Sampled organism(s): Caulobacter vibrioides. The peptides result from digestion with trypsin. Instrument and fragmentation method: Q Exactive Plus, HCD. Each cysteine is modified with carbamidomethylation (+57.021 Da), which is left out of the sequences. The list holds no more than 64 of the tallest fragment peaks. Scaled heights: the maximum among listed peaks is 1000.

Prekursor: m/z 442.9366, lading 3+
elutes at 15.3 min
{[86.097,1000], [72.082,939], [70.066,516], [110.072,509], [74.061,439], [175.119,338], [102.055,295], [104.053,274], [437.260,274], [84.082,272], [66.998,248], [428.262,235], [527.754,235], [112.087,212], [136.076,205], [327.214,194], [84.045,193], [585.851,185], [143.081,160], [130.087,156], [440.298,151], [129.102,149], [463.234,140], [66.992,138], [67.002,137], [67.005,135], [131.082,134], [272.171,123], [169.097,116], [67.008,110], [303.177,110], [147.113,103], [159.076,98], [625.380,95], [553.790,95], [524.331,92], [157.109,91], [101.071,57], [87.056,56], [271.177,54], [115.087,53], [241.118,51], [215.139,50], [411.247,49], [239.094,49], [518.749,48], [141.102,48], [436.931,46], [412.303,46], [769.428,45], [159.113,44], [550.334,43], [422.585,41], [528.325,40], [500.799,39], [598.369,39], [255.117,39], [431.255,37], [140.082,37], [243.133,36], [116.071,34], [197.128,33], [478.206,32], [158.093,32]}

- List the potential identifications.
  RAVITGSTLRPR
Reliability: 99%
Close rivals: none

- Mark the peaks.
  * 70.066 = imm(P)
* 72.082 = imm(V)
* 74.061 = imm(T)
* 86.097 = imm(L/I)
* 112.087 = imm(R-17)
* 131.082 = int(TG-28)
* 157.109 = y1-18
* 158.093 = y1-17
* 159.076 = int(TG)
* 175.119 = y1
* 197.128 = int(IT-18)
* 215.139 = int(IT)
* 271.177 = b5^2
* 272.171 = y2
* 327.214 = b3
* 411.247 = y3-17
* 412.303 = a4
* 436.931 = parent-18^3
* 437.260 = parent-17^3
* 440.298 = b4
* 500.799 = y9^2
* 524.331 = y4-17
* 528.325 = b10^2
* 550.334 = y10^2
* 585.851 = y11^2
* 598.369 = b6
* 625.380 = y5-17
* 769.428 = b8-17

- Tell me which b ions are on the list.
  b3, b4, b5, b6 and b10.

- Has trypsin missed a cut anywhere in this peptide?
  1, on the C-terminal side of R1.

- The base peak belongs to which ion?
  The peak at m/z 86.097 is assigned to imm(L/I), which represents the immonium ion of leucine or isoleucine.

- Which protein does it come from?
  NAD(P)H quinone oxidoreductase, PIG3 family (CCNA_03402, A0A0H3CBI0), residues 255 to 266.